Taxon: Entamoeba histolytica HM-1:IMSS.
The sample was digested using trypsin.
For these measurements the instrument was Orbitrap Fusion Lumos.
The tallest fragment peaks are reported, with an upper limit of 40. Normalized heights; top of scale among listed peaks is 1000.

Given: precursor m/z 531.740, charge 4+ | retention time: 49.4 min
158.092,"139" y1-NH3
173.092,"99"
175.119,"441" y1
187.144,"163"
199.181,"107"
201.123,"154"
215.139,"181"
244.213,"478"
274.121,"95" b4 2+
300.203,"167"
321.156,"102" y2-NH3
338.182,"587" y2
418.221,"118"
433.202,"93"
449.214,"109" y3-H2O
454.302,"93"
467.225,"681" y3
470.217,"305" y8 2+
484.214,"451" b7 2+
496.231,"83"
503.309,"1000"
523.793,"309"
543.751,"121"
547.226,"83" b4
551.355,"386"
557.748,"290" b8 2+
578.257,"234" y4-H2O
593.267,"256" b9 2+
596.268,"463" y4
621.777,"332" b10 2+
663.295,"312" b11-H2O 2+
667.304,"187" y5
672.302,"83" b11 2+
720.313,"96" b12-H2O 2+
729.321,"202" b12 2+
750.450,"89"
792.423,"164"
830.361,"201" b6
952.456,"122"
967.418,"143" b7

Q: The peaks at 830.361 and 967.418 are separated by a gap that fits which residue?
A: Measured gap 137.057 versus residue mass 137.059: a match to histidine (H).

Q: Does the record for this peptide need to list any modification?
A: Yes, specifically oxidation on M1.

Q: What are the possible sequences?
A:
  M[Oxidation]NREPWHFAGTNAEEYR - 0.99

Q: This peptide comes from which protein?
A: Cleavage and polyadenylation specificity factor subunit, putative (EHI_106110, C4M386), residues 1070 to 1086.

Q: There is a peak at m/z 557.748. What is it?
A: m/z 557.748 is labelled b8 2+, which refers to the first 8 residues (MNREPWHF), charge 2+.